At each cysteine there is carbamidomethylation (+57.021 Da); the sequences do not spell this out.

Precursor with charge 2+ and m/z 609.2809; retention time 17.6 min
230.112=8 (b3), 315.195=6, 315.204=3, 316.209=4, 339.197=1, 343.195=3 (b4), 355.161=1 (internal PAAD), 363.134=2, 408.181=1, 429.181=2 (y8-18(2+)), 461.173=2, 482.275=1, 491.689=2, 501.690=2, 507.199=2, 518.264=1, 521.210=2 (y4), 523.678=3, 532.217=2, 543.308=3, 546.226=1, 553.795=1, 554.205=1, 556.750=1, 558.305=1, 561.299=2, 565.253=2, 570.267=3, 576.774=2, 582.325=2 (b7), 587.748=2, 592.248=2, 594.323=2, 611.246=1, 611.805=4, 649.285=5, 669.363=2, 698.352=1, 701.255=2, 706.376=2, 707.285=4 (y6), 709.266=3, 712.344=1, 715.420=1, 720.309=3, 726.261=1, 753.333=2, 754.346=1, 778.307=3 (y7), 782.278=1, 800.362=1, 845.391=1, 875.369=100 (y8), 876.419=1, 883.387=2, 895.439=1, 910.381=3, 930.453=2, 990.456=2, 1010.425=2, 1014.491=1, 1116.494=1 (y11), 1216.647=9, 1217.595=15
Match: TGAIPAADDACR
Estimated confidence: 99%
Alternatives: none in contention
Modified residues: only the fixed ones; Molecular formula: C48H80N16O19S; Protein: Acetyl esterase (CCNA_00810, A0A0H3C6L6); Organism: Caulobacter vibrioides; Observed mass: 1216.547 Da

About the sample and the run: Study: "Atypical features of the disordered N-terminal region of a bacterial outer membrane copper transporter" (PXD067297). The specimen is from Caulobacter vibrioides NA1000. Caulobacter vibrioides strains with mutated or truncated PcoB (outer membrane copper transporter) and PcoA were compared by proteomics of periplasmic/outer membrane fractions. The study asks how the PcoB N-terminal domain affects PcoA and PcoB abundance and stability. Recorded for this sample: strain: NA1000; medium: PYE. The proteins had been digested by trypsin. The mass spectrometer used for acquisition was timsTOF Pro.